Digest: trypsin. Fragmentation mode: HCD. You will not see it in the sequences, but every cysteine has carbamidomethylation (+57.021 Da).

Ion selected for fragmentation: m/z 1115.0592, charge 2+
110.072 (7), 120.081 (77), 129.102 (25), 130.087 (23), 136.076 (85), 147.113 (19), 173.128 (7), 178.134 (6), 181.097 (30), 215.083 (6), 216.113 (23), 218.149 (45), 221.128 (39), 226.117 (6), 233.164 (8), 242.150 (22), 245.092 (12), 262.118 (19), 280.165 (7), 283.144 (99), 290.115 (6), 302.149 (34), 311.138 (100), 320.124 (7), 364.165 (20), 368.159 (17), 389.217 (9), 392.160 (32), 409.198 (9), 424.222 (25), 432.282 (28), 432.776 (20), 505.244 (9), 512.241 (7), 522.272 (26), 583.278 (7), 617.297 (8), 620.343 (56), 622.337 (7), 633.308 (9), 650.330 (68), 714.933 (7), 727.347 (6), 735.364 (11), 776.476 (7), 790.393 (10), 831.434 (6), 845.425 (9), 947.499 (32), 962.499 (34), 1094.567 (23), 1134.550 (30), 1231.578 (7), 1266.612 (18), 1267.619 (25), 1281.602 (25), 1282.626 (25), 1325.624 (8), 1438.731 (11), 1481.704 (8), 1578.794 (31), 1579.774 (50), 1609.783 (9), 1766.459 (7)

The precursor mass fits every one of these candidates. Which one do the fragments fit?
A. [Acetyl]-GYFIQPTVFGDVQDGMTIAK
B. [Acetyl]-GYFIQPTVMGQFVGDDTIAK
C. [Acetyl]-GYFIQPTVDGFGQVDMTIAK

Choose A, [Acetyl]-GYFIQPTVFGDVQDGMTIAK. b and y ions matched: 12 for A, 6 for B and 8 for C.

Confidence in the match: 90%
Matched peaks: immonium F 120.081, y1-H2O 129.102, y1-NH3 130.087, immonium Y 136.076, y1 147.113, y2 218.149, b2-H2O 245.092, GMT internal 290.115, FGD internal 320.124, FIQ internal 389.217, b3-H2O 392.160, YFI internal 424.222, y4 432.282, b4-H2O 505.244, PTVFGD internal 617.297, y6 620.343, b5-H2O 633.308, y7 735.364, y8-H2O 845.425, y9 962.499, y11 1134.550, b11 1267.619, y12 1281.602, y14 1481.704, y15 1578.794, b14 1609.783